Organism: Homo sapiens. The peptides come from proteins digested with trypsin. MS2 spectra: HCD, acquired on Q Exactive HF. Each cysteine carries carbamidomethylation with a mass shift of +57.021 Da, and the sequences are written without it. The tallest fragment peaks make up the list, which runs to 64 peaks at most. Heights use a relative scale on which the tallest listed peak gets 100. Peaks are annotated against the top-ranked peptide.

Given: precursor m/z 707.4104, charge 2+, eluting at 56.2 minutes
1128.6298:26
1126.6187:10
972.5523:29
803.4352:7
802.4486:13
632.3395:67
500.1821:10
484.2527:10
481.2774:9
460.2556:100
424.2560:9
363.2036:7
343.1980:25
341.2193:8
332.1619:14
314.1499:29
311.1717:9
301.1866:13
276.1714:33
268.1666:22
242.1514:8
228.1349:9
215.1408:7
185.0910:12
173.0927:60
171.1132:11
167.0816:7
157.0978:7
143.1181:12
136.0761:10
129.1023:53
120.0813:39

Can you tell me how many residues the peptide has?
15 residues.

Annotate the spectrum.
y_3	301.19
y_6	632.34
y_8	802.45
y_10	972.55
y_12	1128.63
b_2	173.09
b_4	343.20
b_3-H2O	268.17
b_5-H2O	424.26
b_6-H2O	481.28
int(GV-CO)	129.10
int(IG-CO)	143.12
int(GV)	157.10
int(PS-H2O)	167.08
int(IG)	171.11
int(PS)	185.09
int(TI)	215.14
int(GLG)	228.13
int(FK)	276.17
int(PSF-H2O)	314.15
int(PSF)	332.16
int(GLGL)	341.22
int(SFK)	363.20
int(PSFK)	460.26
imm F	120.08

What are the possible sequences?
ATIGVGLGLPSFKPG, probability 99%